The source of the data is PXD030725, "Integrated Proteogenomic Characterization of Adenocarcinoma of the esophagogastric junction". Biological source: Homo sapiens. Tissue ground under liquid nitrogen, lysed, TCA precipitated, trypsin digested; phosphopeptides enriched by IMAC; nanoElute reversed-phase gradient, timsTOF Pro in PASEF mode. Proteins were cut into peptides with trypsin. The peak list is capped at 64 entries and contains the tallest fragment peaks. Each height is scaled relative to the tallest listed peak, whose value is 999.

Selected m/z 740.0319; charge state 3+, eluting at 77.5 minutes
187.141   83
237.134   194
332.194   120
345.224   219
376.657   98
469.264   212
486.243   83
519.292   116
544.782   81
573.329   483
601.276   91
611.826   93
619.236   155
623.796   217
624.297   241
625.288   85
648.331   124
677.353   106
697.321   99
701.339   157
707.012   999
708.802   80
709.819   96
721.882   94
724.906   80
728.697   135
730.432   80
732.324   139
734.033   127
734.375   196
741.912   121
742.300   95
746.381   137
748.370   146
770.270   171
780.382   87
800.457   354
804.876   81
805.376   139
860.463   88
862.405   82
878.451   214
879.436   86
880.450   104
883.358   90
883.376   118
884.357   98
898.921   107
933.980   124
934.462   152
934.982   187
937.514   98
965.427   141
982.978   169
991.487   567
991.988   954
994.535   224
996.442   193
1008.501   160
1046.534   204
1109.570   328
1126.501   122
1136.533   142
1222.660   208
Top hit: VHN[Deamidated]GMDDLILDGHNILDGLR
Assignment confidence: likely, 80%
Next best: anything else, unlikely, 20%
Fragment ions:
345.224,y3
573.329,y5
800.457,y7
937.514,y8
469.264,y8 2+
994.535,y9
1109.570,y10
1222.660,y11
611.826,y11 2+
724.906,y13 2+
933.980,y17 2+
991.487,y18 2+
707.012,y19 3+
237.134,b2
770.270,b7
883.358,b8
996.442,b9
709.819,b13 2+
982.978,y18-NH3 2+
734.033,p-H2O 3+
884.357,b8 13C
991.988,y18 2+ 13C